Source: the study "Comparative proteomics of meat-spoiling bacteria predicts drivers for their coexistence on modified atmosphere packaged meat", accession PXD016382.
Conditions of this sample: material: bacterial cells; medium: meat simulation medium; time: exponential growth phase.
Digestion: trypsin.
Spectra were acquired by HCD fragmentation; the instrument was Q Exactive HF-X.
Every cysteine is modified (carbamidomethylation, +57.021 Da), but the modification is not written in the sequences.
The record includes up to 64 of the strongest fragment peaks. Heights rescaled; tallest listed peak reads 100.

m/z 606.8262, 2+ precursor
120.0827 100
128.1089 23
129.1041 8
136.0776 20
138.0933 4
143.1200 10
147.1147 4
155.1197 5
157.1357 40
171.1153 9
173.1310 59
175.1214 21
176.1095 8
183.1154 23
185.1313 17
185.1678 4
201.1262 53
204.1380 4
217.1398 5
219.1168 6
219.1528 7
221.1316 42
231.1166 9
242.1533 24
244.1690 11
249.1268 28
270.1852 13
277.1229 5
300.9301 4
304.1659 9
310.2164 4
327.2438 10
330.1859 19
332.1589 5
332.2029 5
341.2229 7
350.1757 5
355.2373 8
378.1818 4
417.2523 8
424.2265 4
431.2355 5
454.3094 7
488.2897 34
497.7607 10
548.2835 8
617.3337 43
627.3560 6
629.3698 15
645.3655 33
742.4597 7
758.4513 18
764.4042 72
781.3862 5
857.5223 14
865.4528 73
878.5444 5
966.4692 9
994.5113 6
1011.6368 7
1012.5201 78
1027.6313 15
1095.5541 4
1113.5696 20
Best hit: VTFTFEAIER, 99%
Modifications: none
Elemental formula: C56H85N13O17
Mass error: +15.8 ppm
Matched intensity: 69%
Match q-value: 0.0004
Precursor neutral mass: 1211.638 Da
Order taken from the database: none
Fragment assignments:
m/z 175.1214: y1 +R
m/z 304.1659: y2 +E
m/z 417.2523: y3 +I
m/z 488.2897: y4 +A
m/z 617.3337: y5 +E
m/z 764.4042: y6 +F
m/z 865.4528: y7 +T
m/z 1012.5201: y8 +F
m/z 1113.5696: y9 +T
m/z 201.1262: b2 +VT
m/z 424.2265: y7-H2O 2+
m/z 994.5113: y8-H2O
m/z 497.7607: y8-H2O 2+
m/z 1095.5541: y9-H2O
m/z 548.2835: y9-H2O 2+
m/z 183.1154: b2-H2O
m/z 330.1859: b3-H2O
m/z 431.2355: b4-H2O
m/z 173.1310: a2
m/z 157.1357: AI-CO internal
m/z 185.1313: AI internal
m/z 221.1316: TF-CO internal
m/z 231.1166: TF-H2O internal
m/z 249.1268: TF internal
m/z 277.1229: FE internal
m/z 350.1757: TFT internal
m/z 120.0827: imm(F)